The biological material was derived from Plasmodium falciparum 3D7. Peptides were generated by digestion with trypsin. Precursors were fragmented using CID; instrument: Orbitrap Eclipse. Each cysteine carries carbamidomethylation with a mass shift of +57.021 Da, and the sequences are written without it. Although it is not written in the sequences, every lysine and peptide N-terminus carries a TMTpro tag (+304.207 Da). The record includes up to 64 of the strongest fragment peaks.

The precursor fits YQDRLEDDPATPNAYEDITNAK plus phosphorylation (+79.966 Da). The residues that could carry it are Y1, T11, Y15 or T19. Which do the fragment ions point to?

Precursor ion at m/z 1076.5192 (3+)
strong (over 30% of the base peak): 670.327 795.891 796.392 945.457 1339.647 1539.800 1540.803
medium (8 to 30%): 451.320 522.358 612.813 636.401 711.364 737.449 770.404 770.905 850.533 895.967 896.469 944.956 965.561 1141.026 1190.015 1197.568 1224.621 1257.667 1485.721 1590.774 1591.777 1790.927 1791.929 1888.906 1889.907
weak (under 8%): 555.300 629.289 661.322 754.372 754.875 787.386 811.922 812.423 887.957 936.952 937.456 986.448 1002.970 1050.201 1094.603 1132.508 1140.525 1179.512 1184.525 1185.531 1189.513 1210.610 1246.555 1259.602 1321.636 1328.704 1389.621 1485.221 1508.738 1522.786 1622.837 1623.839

The position is T11, as in YQDRLEDDPAT(ph)PNAYEDITNAK. y(11) 2+ at 770.404, y(8) at 1257.667 and y(11) at 1539.800 will fit T11 but will not fit Y15. The fragment evidence, y(4) at 737.449, y(5) at 850.533 and y(11) at 1539.800, agrees with T11 but not with T19. What is seen for b(7) 2+ at 612.813, b(8) 2+ at 670.327 and b(8) at 1339.647 fits T11 and does not fit Y1.

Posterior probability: 99%
Peak labels:
m/z 451.320: y(1)
m/z 522.358: y(2)
m/z 636.401: y(3)
m/z 737.449: y(4)
m/z 850.533: y(5)
m/z 965.561: y(6)
m/z 1094.603: y(7)
m/z 1257.667: y(8)
m/z 1328.704: y(9)
m/z 1539.800: y(11)
m/z 770.404: y(11) 2+
m/z 1888.906: y(14)
m/z 944.956: y(14) 2+
m/z 711.364: b(3)
m/z 555.300: b(6) 2+
m/z 1224.621: b(7)
m/z 612.813: b(7) 2+
m/z 1339.647: b(8)
m/z 670.327: b(8) 2+
m/z 754.372: b(10) 2+
m/z 1189.513: b(17) 2+
m/z 1522.786: y(11)-NH3
m/z 1622.837: y(12)-H3PO4
m/z 811.922: y(12)-H3PO4 2+
m/z 1790.927: y(14)-H3PO4
m/z 895.967: y(14)-H3PO4 2+
m/z 1321.636: b(8)-H2O
m/z 661.322: b(8)-H2O 2+
m/z 1590.774: b(11)-H3PO4
m/z 795.891: b(11)-H3PO4 2+
m/z 936.952: b(14)-H3PO4 2+
m/z 1140.525: b(17)-H3PO4 2+
m/z 754.875: b(10) 2+ M+1
m/z 770.905: y(11) 2+ M+1
m/z 796.392: b(11)-H3PO4 2+ M+1
m/z 812.423: y(12)-H3PO4 2+ M+1
m/z 896.469: y(14)-H3PO4 2+ M+1
m/z 937.456: b(14)-H3PO4 2+ M+1
m/z 945.457: y(14) 2+ M+1
m/z 1540.803: y(11) M+1
m/z 1591.777: b(11)-H3PO4 M+1
m/z 1623.839: y(12)-H3PO4 M+1
m/z 1791.929: y(14)-H3PO4 M+1
m/z 1889.907: y(14) M+1